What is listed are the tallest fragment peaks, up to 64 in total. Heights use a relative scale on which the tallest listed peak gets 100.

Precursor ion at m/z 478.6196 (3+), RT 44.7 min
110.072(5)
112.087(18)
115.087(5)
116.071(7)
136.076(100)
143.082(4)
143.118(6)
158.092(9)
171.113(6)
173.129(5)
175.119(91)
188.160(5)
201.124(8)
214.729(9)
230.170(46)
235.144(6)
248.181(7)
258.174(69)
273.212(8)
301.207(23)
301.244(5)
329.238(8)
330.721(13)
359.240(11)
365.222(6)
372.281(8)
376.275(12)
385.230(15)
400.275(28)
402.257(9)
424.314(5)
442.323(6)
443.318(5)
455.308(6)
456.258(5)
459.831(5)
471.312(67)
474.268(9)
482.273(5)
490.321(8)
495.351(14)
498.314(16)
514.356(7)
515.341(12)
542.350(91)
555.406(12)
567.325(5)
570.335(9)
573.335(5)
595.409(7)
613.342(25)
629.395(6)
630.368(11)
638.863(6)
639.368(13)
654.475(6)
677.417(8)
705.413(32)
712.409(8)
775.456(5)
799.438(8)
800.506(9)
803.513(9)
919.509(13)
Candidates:
1. [+229.1629]-AVAAYVDIARR - 0.99
Formula: C61[13C]4H109N18[15N]O17; Calculated monoisotopic mass: 1432.8353 Da; Precursor error: +1.1 ppm; Explained intensity: 75%; Bonds covered: 9 of 10; Neutral mass: 1432.837 Da
Marked peaks: {"112.09": "imm R-NH3", "115.09": "AA-CO internal", "136.08": "imm Y", "143.08": "AA internal", "143.12": "VA-CO internal", "158.09": "y(1)-NH3", "171.11": "VA internal", "175.12": "y(1)", "230.17": "intact tag", "258.17": "y(4)++", "273.21": "a(1)", "301.21": "b(1)", "365.22": "y(6)++", "372.28": "a(2)", "385.23": "y(3)-NH3", "400.28": "b(2)", "402.26": "y(3)", "443.32": "a(3)", "456.26": "DIAR internal", "471.31": "b(3)", "482.27": "y(8)++", "498.31": "y(4)-NH3", "514.36": "a(4)", "515.34": "y(4)", "542.35": "b(4)", "567.33": "y(10)++", "613.34": "y(5)-NH3", "630.37": "y(5)", "677.42": "a(5)", "705.41": "b(5)", "712.41": "y(6)-NH3", "919.51": "b(7)"}

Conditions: Peptides were generated by digestion with trypsin.